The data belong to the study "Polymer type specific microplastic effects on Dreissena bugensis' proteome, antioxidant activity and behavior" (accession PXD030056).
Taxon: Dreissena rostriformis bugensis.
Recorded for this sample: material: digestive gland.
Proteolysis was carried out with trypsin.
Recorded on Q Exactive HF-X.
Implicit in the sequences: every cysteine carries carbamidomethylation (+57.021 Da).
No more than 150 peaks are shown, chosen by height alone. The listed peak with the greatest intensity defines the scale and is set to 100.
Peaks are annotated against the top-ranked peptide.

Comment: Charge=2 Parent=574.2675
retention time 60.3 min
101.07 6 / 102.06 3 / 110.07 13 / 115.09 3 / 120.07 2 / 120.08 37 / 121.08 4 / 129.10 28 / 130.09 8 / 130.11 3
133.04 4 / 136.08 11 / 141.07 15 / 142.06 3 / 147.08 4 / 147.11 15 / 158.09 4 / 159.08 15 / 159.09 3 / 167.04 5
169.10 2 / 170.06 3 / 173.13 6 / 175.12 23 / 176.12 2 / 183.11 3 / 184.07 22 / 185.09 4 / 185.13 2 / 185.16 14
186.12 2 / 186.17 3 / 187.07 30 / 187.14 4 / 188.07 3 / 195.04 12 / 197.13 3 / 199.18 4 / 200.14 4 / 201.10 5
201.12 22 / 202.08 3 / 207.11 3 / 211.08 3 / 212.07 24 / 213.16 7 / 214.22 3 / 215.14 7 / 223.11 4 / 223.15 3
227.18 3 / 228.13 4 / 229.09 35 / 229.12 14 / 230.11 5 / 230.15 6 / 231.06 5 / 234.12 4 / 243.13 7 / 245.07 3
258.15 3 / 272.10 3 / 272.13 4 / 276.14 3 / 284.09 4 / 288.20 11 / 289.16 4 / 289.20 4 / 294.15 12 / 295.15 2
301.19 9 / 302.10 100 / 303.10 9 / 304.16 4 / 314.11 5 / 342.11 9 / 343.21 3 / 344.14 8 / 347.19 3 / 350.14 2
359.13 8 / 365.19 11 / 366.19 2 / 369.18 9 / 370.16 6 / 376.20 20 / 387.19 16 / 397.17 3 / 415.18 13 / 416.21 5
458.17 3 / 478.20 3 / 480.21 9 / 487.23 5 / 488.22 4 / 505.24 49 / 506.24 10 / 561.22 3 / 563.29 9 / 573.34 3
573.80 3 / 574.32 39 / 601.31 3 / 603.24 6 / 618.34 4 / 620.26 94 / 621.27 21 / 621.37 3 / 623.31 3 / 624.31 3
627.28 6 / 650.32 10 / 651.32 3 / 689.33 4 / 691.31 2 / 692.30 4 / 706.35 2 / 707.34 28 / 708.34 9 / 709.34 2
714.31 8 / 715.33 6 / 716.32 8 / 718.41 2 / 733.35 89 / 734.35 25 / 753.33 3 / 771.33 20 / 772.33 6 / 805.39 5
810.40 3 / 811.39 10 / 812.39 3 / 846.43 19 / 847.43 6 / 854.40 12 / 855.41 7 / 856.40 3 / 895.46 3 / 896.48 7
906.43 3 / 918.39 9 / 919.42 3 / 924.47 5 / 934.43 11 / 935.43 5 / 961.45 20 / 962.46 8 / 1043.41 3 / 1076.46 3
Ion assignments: Imm-E 102.06; y1-NH3 158.09; a2 159.08; y1 175.12; y1 M+1 176.12; internal SN-H2O 184.07; b2 187.07; b2 M+1 188.07; internal LL-CO 199.18; internal DL-CO 201.12; internal SN 202.08; internal LL 227.18; internal DL 229.12; internal DD 231.06; internal DE 245.07; y2-NH3 272.13; b3-H2O 284.09; y2 289.16; b3 302.10; b3 M+1 303.10; internal DDL 344.14; a4 387.19; b4-H2O 397.17; b4 415.18; y4-H2O 487.23; y4 505.24; y4 M+1 506.24; y5-NH3 603.24; y5 620.26; y5 M+1 621.27; y6-H2O 715.33; y6-NH3 716.32; y6 733.35; y6 M+1 734.35; y7 846.43; y7 M+1 847.43; y8 961.45; y8 M+1 962.46
Proposed sequence: ADDLLDESNR
ID confidence: almost certain, 99%
Competing matches: -
Modified residues: none
Mass error: +4.5 ppm
Matched intensity: 47%
Observed mass: 1146.520 Da